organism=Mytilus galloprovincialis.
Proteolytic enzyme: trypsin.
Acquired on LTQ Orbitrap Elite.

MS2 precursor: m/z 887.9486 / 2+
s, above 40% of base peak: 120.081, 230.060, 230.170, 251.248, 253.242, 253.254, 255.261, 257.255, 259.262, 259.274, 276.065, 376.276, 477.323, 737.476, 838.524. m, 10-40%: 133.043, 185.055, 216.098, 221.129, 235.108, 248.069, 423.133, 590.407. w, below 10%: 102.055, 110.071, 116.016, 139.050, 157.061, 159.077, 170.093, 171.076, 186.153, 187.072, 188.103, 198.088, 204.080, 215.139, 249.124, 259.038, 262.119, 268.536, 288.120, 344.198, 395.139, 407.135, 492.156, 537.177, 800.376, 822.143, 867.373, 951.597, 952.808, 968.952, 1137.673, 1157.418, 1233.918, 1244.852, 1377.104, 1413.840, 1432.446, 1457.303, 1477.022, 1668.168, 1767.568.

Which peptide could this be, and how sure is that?
C[Carbamidomethyl]DFNTGELTFLTK[TMT6plex]
Confidence in the match: 99%
Other candidates: none

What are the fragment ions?
* 376.276 = y1
* 477.323 = y2
* 590.407 = y3
* 737.476 = y4
* 838.524 = y5
* 1137.673 = y8
* 276.065 = b2
* 423.133 = b3
* 537.177 = b4
* 133.043 = a1
* 248.069 = a2
* 395.139 = a3
* 288.120 = int. TGE
* 102.055 = imm E
* 120.081 = imm F
* 230.170 = whole tag

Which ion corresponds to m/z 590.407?
The peak at m/z 590.407 belongs to y3, i.e. the last 3 residues (LTK), charge 1+.